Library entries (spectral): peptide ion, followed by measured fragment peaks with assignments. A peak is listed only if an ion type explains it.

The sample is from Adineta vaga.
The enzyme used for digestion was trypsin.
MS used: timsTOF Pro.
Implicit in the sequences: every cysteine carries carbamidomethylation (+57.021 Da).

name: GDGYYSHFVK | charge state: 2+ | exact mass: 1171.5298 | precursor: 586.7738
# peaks
230.076	65 b3
336.121	57 internal DGY
390.710	70 y6 2+
393.251	148 y3
471.238	68 internal SHFV
500.751	71 y8 2+
530.310	188 y4
535.232	189 internal YSHF
558.263	35 y9 2+
577.773	36 precursor-H2O 2+
617.340	547 y5
752.299	142 a7
762.283	116 b7-H2O
762.390	109 y6-H2O
780.293	68 b7
780.406	999 y6
899.372	82 a8
927.366	154 b8
943.466	158 y7
1000.489	182 y8
//
Assignment confidence: very strong, 99%